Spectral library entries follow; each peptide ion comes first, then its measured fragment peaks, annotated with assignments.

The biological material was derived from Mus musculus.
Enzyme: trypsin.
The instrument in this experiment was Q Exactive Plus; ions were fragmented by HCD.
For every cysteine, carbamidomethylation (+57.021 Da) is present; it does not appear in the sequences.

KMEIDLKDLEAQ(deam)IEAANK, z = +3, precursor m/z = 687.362
mz 143.1178 intensity 0.30
mz 147.1125 intensity 0.14 [y1+]
mz 157.0966 intensity 0.06
mz 157.1332 intensity 0.70
mz 159.0911 intensity 0.27
mz 171.1126 intensity 0.17
mz 175.1186 intensity 0.31
mz 183.1489 intensity 0.13
mz 185.1279 intensity 1.00
mz 187.1437 intensity 0.07
mz 201.1226 intensity 0.13
mz 215.1381 intensity 0.11
mz 239.1746 intensity 0.07
mz 261.1577 intensity 0.10 [y2+]
mz 281.1141 intensity 0.07
mz 404.2244 intensity 0.11
mz 499.2635 intensity 0.07
mz 532.2688 intensity 0.10 [y5+]
mz 551.2911 intensity 0.22
mz 645.3566 intensity 0.06 [y6+]
mz 660.3663 intensity 0.07
mz 680.3332 intensity 0.25
mz 730.3788 intensity 0.15 [b6+]
mz 774.3984 intensity 0.07 [y7+]
mz 801.9200 intensity 0.37
mz 809.3823 intensity 0.20
mz 845.4345 intensity 0.23 [y8+]
mz 858.4659 intensity 0.06 [b7+]
mz 859.4338 intensity 0.22
mz 879.4966 intensity 0.14
mz 887.9481 intensity 0.64
mz 937.4792 intensity 0.32
mz 937.9807 intensity 0.47
mz 972.9943 intensity 0.16
mz 973.5023 intensity 0.25 [b8+]
mz 974.4874 intensity 0.15 [y9+]
mz 995.4574 intensity 0.14
mz 1087.5698 intensity 0.06 [y10+]
mz 1202.5859 intensity 0.15 [y11+]
mz 1276.6312 intensity 0.24
P(correct): 90%